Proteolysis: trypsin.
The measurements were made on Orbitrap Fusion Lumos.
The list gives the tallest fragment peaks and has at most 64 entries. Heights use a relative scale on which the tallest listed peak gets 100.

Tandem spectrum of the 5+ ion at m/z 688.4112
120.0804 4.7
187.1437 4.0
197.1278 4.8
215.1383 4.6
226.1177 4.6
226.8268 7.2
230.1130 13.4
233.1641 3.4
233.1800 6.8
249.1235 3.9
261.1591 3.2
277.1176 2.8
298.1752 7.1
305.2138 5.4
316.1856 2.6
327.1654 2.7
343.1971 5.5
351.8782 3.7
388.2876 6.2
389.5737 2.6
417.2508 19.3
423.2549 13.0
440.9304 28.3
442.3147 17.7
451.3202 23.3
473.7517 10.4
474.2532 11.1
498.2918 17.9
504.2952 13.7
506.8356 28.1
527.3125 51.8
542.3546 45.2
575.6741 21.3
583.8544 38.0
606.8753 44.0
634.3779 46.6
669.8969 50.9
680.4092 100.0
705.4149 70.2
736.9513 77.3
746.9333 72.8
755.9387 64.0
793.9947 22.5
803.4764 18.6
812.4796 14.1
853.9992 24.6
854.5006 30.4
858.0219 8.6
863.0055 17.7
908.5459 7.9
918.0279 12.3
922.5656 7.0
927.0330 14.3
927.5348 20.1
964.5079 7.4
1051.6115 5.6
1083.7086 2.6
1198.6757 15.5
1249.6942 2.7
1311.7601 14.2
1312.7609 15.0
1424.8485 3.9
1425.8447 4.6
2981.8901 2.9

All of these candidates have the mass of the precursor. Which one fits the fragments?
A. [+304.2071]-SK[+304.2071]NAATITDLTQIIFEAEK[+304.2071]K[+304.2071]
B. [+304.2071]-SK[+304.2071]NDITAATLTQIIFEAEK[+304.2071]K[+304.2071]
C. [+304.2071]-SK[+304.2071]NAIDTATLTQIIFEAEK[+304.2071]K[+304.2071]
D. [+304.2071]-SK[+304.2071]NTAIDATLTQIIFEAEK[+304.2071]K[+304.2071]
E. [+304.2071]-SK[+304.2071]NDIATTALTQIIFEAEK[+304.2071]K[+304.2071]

[+304.2071]-SK[+304.2071]NDITAATLTQIIFEAEK[+304.2071]K[+304.2071], listed as B. Matching b and y ions: 12 for A, 17 for B, 14 for C, 14 for D and 15 for E.

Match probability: 0.99
Matched peaks: 120.08 F immonium; 187.14 int. IT-CO; 197.13 int. IT-H2O; 215.14 int. IT; 230.11 int. TQ; 233.16 int. IF-CO; 249.12 int. FE-CO; 261.16 int. IF; 277.12 int. FE; 298.18 int. TLT-H2O; 305.21 whole tag; 316.19 int. TLT; 343.20 int. LTQ; 442.31 y2++; 451.32 y1; 506.84 y3++; 527.31 b4++; 542.35 y4++; 583.85 b5++; 606.88 y5++; 634.38 b6++; 669.90 b7++; 680.41 y6++; 705.41 b8++; 736.95 y7++; 746.93 b9-H2O++; 755.94 b9++; 803.48 b10-H2O++; 812.48 b10++; 854.00 b11-H2O++; 854.50 b11-H2O++ isotope; 863.01 b11++; 918.03 b12-H2O++; 927.03 b12++; 927.53 b12++ isotope; 1083.71 y4